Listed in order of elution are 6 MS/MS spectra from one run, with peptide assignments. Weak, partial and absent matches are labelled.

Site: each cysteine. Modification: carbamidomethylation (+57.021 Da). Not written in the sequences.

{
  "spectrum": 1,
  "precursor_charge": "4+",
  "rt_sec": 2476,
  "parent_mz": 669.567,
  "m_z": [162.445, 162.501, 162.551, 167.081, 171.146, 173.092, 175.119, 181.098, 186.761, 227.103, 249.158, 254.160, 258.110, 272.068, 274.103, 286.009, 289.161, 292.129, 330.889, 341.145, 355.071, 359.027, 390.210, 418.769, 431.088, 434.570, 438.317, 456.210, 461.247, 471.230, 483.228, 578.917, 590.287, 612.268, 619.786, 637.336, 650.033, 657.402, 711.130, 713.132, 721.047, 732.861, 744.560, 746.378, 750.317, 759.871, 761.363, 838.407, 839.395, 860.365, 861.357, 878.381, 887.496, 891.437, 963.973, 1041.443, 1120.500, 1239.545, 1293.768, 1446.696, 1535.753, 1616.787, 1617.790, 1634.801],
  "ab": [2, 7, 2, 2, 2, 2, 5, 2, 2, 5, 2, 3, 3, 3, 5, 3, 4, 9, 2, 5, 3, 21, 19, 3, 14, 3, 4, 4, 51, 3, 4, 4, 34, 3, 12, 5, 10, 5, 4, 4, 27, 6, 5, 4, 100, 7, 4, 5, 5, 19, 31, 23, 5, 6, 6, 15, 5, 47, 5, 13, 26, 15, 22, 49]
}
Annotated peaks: {"175.119": "y1", "289.161": "y2", "390.210": "y3", "461.247": "y4", "590.287": "y5", "750.317": "y6", "878.381": "y7", "1041.443": "y8", "274.103": "b3", "838.407": "b8", "732.861": "b14++", "1535.753": "b15", "1634.801": "b16", "860.365": "y7-H2O", "861.357": "y7-NH3", "456.210": "b5-H2O", "891.437": "b9-H2O", "1446.696": "b14-H2O", "759.871": "b15-NH3++", "1616.787": "b16-H2O", "1617.790": "b16-NH3", "173.092": "internal-AT", "227.103": "internal-PE", "292.129": "internal-YQ", "341.145": "internal-PEN"}
Likeliest peptide: DGTISIHNAKPENSAVYQCEATNR, 0.99
Molecular formula: C110H175N35O41S; Protein match: Neural cell adhesion molecule L1 (LOC113050330, A0A6P6KCX6); Protein positions: 405-428; Stretches of unproven order: D1-T3, I4-N8, A9-S14

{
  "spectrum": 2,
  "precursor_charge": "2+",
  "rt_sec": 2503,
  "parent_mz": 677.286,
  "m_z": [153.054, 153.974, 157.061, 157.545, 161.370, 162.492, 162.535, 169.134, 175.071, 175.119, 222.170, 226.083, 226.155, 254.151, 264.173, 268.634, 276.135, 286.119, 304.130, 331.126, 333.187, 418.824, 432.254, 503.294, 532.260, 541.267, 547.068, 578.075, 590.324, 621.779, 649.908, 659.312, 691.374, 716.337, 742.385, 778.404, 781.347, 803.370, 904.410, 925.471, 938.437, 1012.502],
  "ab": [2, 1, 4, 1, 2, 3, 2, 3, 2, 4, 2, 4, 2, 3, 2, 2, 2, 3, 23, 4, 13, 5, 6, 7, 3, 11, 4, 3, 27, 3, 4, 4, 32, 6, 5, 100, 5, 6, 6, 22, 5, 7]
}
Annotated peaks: {"175.119": "y1", "333.187": "y3", "432.254": "y4", "503.294": "y5", "590.324": "y6", "691.374": "y7", "778.404": "y8", "925.471": "y9", "1012.502": "y10", "175.071": "b2", "541.267": "y11-H3PO4++", "157.061": "b2-H2O", "331.126": "b4-H3PO4"}
Likeliest peptide: SSS(+79.97)SFSTSAVSAR, 0.90
Molecular formula: C51H85N16O25P; Stretches of unproven order: S11-A12

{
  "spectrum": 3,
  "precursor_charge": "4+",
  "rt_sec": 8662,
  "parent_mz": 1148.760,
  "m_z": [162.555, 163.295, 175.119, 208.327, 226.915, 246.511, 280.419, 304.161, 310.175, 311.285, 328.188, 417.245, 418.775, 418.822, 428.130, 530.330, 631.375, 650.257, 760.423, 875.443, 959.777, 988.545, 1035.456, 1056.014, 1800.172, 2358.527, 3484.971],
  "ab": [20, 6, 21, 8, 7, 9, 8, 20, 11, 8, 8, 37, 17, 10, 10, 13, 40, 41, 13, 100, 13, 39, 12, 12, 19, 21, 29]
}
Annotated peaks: {"175.119": "y1", "304.161": "y2", "417.245": "y3", "530.330": "y4", "631.375": "y5", "760.423": "y6", "875.443": "y7", "988.545": "y8", "328.188": "b3", "310.175": "b3-H2O"}
Likeliest peptide: (+42.01)-ATIQELS(+79.97)PDSGRVETRPPEDEIEGDEEEDEELDETLLER, 0.50; or (+42.01)-ATIQELSPDS(+79.97)GRVETRPPEDEIEGDEEEDEELDETLLER, 0.05
Same sequence; the site is what is uncertain.

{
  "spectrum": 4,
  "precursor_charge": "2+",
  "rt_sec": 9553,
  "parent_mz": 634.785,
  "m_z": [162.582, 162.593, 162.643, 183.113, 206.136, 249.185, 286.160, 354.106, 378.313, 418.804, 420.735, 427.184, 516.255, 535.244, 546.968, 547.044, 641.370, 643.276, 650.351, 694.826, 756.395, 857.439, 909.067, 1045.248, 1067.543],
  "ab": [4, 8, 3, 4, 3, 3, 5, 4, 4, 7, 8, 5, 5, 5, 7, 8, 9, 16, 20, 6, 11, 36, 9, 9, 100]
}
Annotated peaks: {"641.370": "y5", "756.395": "y6", "857.439": "y7"}
Likeliest peptide: MS(+79.97)LTDFSFIK, 0.90
Molecular formula: C55H86N11O19PS; Stretches of unproven order: M1-L3, F6-K10

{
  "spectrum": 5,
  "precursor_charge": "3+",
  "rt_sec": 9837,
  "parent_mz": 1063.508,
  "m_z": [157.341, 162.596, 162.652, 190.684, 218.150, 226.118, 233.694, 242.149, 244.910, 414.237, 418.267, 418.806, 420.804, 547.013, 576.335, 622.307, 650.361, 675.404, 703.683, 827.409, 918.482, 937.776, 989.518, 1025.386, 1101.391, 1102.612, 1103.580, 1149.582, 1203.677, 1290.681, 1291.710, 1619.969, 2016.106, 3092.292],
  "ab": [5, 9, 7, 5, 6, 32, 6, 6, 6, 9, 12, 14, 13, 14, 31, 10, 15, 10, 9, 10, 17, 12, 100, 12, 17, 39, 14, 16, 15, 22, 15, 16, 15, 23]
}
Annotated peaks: {"218.150": "y2", "418.267": "y4", "576.335": "y6", "675.404": "y7", "918.482": "y9", "989.518": "y10", "1102.612": "y11", "1203.677": "y12", "1290.681": "y13", "414.237": "b4", "226.118": "internal-PQ", "242.149": "internal-QL"}
Likeliest peptide: LSNVSSSGSINMTDS(+79.97)PQLSTLADQVSASLAK, 0.45; or LSNVSS(+79.97)SGSINMTDSPQLSTLADQVSASLAK, 0.10; or LSNVSSS(+79.97)GSINMTDSPQLSTLADQVSASLAK, 0.10; or LSNVSSSGS(+79.97)INMTDSPQLSTLADQVSASLAK, 0.10
Same sequence; the site is what is uncertain.

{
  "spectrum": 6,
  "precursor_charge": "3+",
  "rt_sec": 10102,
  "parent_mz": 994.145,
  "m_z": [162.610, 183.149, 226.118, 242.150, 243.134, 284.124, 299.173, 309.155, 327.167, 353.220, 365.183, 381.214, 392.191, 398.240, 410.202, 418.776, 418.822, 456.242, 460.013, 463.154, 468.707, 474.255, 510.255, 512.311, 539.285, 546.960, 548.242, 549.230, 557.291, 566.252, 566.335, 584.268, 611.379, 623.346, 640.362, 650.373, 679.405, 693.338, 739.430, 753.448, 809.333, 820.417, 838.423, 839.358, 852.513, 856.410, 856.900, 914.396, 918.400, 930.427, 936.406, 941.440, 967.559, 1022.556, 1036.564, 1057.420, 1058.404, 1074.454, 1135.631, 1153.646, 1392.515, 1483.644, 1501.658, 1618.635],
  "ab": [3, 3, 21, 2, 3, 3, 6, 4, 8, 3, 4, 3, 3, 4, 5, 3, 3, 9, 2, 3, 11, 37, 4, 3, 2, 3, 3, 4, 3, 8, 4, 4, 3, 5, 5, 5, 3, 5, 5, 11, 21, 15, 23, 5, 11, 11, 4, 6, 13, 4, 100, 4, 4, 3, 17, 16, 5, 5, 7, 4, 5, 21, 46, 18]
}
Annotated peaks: {"474.255": "y4", "839.358": "y7", "936.406": "y8", "468.707": "y8++", "242.150": "b2", "299.173": "b3", "398.240": "b4", "640.362": "b6", "753.448": "b7", "852.513": "b8", "967.559": "b9", "456.242": "y4-H2O", "557.291": "y5-H3PO4", "838.423": "y8-H3PO4", "918.400": "y8-H2O", "381.214": "b4-NH3", "623.346": "b6-NH3", "1036.564": "b10-H2O", "226.118": "internal-PQ", "243.134": "internal-LE"}
Likeliest peptide: IQGVLELVDSIPLPQSTSS(+79.97)PPST(+79.97)PTEK, 0.15; or IQGVLELVDSIPLPQS(+79.97)TSSPPST(+79.97)PTEK, 0.15; or IQGVLELVDSIPLPQST(+79.97)SSPPST(+79.97)PTEK, 0.15; or IQGVLELVDS(+79.97)IPLPQSTSSPPST(+79.97)PTEK, 0.15
Same sequence; the site is what is uncertain.

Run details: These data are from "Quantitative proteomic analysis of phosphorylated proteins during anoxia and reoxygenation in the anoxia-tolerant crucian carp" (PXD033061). Derived from Carassius carassius. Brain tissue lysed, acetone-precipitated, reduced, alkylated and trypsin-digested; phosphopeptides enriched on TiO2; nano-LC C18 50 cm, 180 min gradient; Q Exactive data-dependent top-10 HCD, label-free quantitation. Recorded for this sample: material: brain; extract: phosphopeptides (TiO2 enrichment). Proteolytic enzyme: trypsin. Run on Q Exactive.